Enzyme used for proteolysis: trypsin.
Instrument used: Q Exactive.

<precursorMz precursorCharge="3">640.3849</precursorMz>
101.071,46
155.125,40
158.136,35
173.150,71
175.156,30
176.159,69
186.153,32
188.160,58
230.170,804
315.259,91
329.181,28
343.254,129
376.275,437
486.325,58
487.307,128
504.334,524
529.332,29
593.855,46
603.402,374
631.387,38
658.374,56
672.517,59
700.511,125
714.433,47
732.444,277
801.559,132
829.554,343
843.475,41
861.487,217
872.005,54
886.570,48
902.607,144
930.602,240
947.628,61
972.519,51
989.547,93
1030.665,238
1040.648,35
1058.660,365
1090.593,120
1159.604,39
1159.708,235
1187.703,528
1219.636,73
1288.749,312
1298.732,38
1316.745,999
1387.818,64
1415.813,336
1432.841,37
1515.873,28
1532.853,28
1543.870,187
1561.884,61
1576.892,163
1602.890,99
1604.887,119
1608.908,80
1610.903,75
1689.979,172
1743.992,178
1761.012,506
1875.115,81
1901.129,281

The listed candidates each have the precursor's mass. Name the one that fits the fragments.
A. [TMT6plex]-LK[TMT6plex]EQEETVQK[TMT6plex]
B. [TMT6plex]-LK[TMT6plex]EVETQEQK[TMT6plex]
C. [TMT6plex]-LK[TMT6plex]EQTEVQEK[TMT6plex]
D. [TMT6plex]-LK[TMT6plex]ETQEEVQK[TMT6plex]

Select D ([TMT6plex]-LK[TMT6plex]ETQEEVQK[TMT6plex]).

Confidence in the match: very strong
Fragment ions: 101.07 -> imm Q, 230.17 -> cleaved tag, 315.26 -> a1, 343.25 -> b1, 376.28 -> y1, 486.33 -> y2-H2O, 487.31 -> y2-NH3, 504.33 -> y2, 603.40 -> y3, 672.52 -> a2, 700.51 -> b2, 714.43 -> y4-H2O, 732.44 -> y4, 801.56 -> a3, 829.55 -> b3, 843.48 -> y5-H2O, 861.49 -> y5, 902.61 -> a4, 930.60 -> b4, 972.52 -> y6-NH3, 989.55 -> y6, 1030.67 -> a5, 1040.65 -> b5-H2O, 1058.66 -> b5, 1090.59 -> y7, 1159.71 -> a6, 1187.70 -> b6, 1219.64 -> y8, 1288.75 -> a7, 1298.73 -> b7-H2O, 1316.75 -> b7, 1387.82 -> a8, 1415.81 -> b8, 1515.87 -> a9, 1543.87 -> b9, 1576.89 -> y9